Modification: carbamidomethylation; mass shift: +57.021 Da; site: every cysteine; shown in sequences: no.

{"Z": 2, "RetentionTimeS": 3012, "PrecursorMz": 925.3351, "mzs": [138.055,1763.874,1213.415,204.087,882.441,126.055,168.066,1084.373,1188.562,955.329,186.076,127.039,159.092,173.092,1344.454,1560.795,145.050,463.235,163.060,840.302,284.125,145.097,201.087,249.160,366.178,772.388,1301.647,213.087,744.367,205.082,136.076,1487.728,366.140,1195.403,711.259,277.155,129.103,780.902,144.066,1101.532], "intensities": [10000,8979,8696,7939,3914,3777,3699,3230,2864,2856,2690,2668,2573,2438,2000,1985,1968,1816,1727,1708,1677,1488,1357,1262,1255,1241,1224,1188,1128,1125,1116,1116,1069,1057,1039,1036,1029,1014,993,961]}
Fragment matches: 205.082 y2; 366.178 b3; 711.259 b6; 840.302 b7; 955.329 b8; 1084.373 b9; 1213.415 b10; 1344.454 b11; 1195.403 b10-H2O
Ranking: {"DLHDDDEDEEMAETAD": 0.99}
Modified residues: none
Molecular formula: C71H104N18O38S
Precursor mass error: +4.2 ppm
Share of listed intensity explained: 23%
Bond coverage: 8 of 15
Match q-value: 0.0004
Observed mass: 1848.656 Da
Cleavage: one end was not made by the enzyme

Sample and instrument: Sample conditions: organism: Mus musculus; material: brain; treatment: sialidase. Cleavage enzyme: trypsin. Acquisition: HCD on Orbitrap Fusion Lumos.